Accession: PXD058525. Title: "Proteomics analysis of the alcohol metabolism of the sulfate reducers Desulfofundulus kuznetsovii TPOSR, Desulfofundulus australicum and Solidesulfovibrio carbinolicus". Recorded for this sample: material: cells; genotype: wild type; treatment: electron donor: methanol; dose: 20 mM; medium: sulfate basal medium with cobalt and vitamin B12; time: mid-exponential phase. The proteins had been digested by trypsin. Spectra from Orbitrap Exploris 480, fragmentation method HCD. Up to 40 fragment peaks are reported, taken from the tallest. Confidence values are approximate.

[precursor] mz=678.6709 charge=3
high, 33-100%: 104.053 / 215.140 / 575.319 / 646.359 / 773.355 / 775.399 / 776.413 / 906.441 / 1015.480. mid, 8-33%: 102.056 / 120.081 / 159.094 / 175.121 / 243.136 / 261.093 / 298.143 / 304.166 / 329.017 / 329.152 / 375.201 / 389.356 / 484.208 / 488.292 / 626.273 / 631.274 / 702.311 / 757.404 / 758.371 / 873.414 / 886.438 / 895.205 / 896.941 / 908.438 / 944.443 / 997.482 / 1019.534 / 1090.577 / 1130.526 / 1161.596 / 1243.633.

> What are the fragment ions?
- y1, 175.121
- y2, 304.166
- y3, 375.201
- y4, 488.292
- y5, 575.319
- y6, 646.359
- y7, 775.399
- y8, 906.441
- y9, 1019.534
- y10, 1090.577
- y11, 1161.596
- b2, 243.136
- b8, 873.414
- b9, 944.443
- b10, 1015.480
- y7-NH3, 758.371
- b10-H2O, 997.482
- a1, 102.056
- a2, 215.140
- internal ME, 261.093
- internal PAE, 298.143
- internal PAEGE, 484.208
- internal PAEGEF, 631.274
- imm(M), 104.053
- imm(F), 120.081

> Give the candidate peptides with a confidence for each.
ELPAEGEFAALMEASLAER (secure)